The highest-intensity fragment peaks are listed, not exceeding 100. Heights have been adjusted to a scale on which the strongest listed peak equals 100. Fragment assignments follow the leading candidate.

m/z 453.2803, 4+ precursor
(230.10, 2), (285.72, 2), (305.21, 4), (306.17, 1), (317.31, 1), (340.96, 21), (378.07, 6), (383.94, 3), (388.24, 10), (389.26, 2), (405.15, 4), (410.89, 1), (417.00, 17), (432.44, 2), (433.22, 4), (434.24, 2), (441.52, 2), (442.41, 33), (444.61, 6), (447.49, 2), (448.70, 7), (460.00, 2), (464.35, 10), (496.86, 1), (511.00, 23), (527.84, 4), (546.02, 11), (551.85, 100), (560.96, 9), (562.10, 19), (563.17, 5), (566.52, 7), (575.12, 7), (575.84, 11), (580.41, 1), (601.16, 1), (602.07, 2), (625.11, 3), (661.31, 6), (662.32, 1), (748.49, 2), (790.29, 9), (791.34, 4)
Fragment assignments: y2++ = 442.41, y3++ = 511.00, y4++ = 575.84, y4+++ = 383.94, y5++ = 625.11, y5+++ = 417.00, b2 = 562.10, b3 = 661.31, b4 = 790.29, b5++ = 464.35, a1 = 405.15, b2 iso1 = 563.17, b3 iso1 = 662.32, b4 iso1 = 791.34
Best match: [+304.2071]-QEVEHK[+304.2071]K[+304.2071]
Match confidence: strong, 95%
Mods: a TMTpro tag on the N-terminus, a TMTpro tag on K6 and a TMTpro tag on K7 | Calculated mass: 1809.0930 Da | Share of listed intensity explained: 40% | Cleavages seen: 4 of 6 | Species: Homo sapiens | Observed mass: 1809.092 Da | Order taken from the database: Q1-E2

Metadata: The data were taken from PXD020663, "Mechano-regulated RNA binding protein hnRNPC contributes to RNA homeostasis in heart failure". Sample: Homo sapiens. The proteins had been digested by trypsin. How were the spectra acquired? On Orbitrap Fusion Lumos, using CID. Fragment tolerance: 0.5 m/z.